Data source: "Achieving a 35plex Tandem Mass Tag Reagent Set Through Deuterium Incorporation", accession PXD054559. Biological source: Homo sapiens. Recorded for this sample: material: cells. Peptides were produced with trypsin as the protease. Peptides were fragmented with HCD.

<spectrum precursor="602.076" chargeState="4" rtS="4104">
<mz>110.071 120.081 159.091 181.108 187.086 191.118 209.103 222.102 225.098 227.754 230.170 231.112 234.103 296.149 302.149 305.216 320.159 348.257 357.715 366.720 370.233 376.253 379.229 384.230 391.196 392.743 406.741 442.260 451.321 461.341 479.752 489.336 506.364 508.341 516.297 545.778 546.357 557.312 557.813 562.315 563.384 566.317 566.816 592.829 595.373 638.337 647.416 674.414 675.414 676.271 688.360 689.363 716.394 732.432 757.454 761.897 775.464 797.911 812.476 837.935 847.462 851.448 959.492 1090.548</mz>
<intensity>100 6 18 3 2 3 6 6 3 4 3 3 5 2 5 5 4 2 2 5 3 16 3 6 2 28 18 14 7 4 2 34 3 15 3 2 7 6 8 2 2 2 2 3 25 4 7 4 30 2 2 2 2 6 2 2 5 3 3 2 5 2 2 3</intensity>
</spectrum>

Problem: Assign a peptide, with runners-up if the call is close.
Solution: [TMTpro]-AIWHAFTALDQDHSGK[TMTpro] (confidence 99%)

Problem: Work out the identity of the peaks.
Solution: {"110.071": "H immonium", "489.336": "b2", "675.414": "b3", "595.373": "y3", "406.741": "b4++", "159.091": "W immonium", "376.253": "b1", "508.341": "y2", "442.260": "b5++", "557.813": "b7-H2O++ M+1", "647.416": "a3", "451.321": "y1", "209.103": "int. HA", "120.081": "F immonium", "732.432": "y4", "557.312": "b7-H2O++", "302.149": "int. AFT-H2O", "847.462": "y5", "366.720": "y4++", "305.216": "intact tag", "320.159": "int. AFT", "461.341": "a2", "592.829": "b8-H2O++", "225.098": "int. HS", "1090.548": "y7", "181.108": "int. HA-CO", "812.476": "b4", "348.257": "a1", "566.816": "b7++ M+1", "761.897": "y11++", "479.752": "y6-NH3++", "688.360": "y10++", "357.715": "y4-H2O++", "566.317": "b7++", "545.778": "y7++", "391.196": "int. AFTA"}

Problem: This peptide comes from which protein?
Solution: Switch-associated protein 70 (SWAP70, Q9UH65), residues 11 to 26.

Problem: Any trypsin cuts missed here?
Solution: Count: 0.

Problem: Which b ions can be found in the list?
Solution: b1, b2, b3, b4, b5 and b7.